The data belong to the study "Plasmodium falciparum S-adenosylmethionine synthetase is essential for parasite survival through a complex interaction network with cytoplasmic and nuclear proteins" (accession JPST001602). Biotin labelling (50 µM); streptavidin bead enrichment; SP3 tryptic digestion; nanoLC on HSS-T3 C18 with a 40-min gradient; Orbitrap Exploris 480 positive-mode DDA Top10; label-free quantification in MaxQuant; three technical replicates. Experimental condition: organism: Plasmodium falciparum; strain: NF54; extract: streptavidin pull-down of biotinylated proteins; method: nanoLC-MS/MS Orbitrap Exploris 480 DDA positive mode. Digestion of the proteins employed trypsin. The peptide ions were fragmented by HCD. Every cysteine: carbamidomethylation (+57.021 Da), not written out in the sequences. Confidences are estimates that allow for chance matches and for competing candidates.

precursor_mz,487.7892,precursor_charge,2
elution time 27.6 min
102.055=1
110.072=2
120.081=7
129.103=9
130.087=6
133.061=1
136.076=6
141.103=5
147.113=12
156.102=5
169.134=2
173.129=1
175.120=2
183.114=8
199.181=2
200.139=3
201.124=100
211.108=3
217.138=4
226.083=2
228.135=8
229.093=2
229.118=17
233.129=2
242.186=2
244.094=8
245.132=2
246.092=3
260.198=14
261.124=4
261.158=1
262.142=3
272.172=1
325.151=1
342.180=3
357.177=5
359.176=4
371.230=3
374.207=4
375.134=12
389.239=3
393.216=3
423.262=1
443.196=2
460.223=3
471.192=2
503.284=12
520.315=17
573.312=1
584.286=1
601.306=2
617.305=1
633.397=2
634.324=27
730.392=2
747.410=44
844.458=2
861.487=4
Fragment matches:
y1 147.11
y2 260.20
y3 423.26
y4 520.32
y5 633.40
y7 861.49
b2 228.14
b3 342.18
y1-H2O 129.10
y1-NH3 130.09
y2-H2O 242.19
y4-NH3 503.28
y7-NH3 844.46
b2-NH3 211.11
b3-NH3 325.15
a2 200.14
int. IPY 374.21
imm(Y) 136.08
Suggested sequence: LNNIPYLK, very strong, 99%
Modifications: none; Molecular formula: C46H75N11O12; Calculated mass: 973.5597 Da; Matched intensity: 27%; Bond coverage: 7 of 7; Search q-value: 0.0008